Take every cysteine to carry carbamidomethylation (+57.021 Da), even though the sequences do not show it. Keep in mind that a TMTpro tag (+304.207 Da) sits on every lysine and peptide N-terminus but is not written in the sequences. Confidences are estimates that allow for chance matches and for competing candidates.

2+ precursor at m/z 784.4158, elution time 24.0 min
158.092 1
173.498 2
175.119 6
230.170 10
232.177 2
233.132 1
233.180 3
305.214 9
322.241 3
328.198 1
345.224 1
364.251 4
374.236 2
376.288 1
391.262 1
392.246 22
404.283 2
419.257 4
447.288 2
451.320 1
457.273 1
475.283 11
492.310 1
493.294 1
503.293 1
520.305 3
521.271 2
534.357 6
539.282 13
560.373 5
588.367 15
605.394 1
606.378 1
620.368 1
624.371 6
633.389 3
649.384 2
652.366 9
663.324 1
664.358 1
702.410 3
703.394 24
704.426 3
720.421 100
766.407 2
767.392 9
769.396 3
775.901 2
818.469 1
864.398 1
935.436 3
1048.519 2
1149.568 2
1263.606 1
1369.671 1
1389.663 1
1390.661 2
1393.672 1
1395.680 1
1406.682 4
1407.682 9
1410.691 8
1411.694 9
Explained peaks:
158.09 y1-NH3+
175.12 y1+
305.21 intact tag
328.20 y3-NH3+
345.22 y3+
391.26 a1+
419.26 b1+
492.31 a2+
503.29 y5+
520.31 b2+
605.39 a3+
633.39 b3+
663.32 y6+
704.43 b4+
775.90 prec-NH3++
818.47 b5+
864.40 y8+
935.44 y9+
1048.52 y10+
1149.57 y11+
1263.61 b10-NH3+
Proposed sequence: NTLANSCGTGIR
Match probability: 0.90
Modified residues: only the fixed ones; Molecular formula: C57[13C]7H111N19[15N]2O22S; Monoisotopic mass: 1566.8109 Da; Precursor error: +3.9 ppm; Share of listed intensity explained: 14%; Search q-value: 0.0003

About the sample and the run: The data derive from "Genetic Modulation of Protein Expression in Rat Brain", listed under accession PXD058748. Species: Rattus norvegicus. Conditions of this sample: material: whole brain. Cleavage enzyme: trypsin. Run on Orbitrap Fusion, fragmented with HCD.